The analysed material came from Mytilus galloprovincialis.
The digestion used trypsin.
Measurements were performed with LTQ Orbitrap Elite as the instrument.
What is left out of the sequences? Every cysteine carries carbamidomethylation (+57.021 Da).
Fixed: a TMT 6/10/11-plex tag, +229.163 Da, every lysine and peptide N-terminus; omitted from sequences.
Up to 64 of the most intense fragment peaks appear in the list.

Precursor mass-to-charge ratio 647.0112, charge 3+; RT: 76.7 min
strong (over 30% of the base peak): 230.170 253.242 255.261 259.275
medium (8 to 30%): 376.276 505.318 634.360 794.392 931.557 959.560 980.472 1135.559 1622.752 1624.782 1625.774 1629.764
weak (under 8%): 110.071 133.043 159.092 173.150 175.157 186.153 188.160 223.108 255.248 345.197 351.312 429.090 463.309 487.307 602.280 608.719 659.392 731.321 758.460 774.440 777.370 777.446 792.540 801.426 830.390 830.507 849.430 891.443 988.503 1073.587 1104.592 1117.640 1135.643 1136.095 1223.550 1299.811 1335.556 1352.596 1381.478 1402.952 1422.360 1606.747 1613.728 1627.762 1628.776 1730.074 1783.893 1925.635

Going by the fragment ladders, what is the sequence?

The precursor ion (m/z 647.0112, charge 3+) has a neutral mass of 1938.012 Da.

y series (read from the C-terminus; start 19.018, water plus a proton):
y1 376.276: +357.258 = K(+229.16)
y2 505.318: +129.042 = E
y3 634.360: +129.042 = E
y4 794.392: +160.032 = C(+57.02)
y5 980.472: +186.080 = W
y7 1223.550: +243.078 = possibly D + Q, or E + N
y8 1352.596: +129.046 = E
Difference between MH+ and the last y ion: 586.42 = K(+229.16) with the terminal +229.16

b series (read from the N-terminus; start 1.007, a proton):
b ion 830.507: +829.500 = a stretch of undetermined residues
b ion 959.560: +129.053 = E

The complement of y 1223.550 lies 114.03 from b 830.507: N

KENEWCEEK is the matched peptide, and its calculated mass is 1938.013 Da.

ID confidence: 0.99
Fragment ions:
ion	m/z
immonium C(cam)	133.043
immonium W	159.092
tag ion	230.170
y1	376.276
y2-H2O	487.307
y2	505.318
y3	634.360
y4-NH3	777.370
y4	794.392
b3	830.507
a4	931.557
b4	959.560
y5	980.472
y7	1223.550
y8	1352.596